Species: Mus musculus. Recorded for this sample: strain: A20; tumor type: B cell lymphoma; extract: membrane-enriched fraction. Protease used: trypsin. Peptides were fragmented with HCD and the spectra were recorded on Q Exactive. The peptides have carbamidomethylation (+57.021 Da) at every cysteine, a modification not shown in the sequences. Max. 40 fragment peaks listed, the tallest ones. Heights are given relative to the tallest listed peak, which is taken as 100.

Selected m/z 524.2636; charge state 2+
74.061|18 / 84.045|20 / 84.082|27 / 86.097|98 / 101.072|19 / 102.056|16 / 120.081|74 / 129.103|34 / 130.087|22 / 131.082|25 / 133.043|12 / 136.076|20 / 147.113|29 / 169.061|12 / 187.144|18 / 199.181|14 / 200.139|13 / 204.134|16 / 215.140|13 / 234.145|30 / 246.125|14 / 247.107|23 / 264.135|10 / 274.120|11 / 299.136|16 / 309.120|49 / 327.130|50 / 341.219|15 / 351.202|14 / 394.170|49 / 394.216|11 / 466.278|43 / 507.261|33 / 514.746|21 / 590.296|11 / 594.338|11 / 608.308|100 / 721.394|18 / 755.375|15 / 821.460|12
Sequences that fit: {"(-17.03)-QGGTLTLCSK": 0.99}
Modified residues: cyclisation to pyroglutamate on the N-terminus
Formula: C43H74N12O16S
Monoisotopic mass: 1046.5066 Da
Mass error: +5.7 ppm
Intensity explained: 59%
Backbone bonds with an ion: 6 of 9
Species: Mus musculus
Neutral mass: 1046.513 Da
Order not fixed by the main ion series: Q1-G2, G3-T4, L7-C8
Explained peaks: 608.308 [y5], 86.097 [imm(L/I)], 327.130 [b4], 309.120 [b4-H2O], 129.103 [y1-H2O], 507.261 [y4], 234.145 [y2], 147.113 [y1], 84.082 [imm(K-NH3)], 130.087 [y1-NH3], 84.045 [a1], 101.072 [imm(Q)], 721.394 [y6], 187.144 [int. TL-CO], 74.061 [imm(T)], 299.136 [a4], 215.140 [int. TL], 169.061 [b2], 133.043 [imm(C(cam))], 590.296 [y5-H2O]
Likely also present: LLNIQPPPR/2 at m/z 524.32, with 341.219 [b3], 466.278 [y4], 594.338 [y5], 821.460 [y7]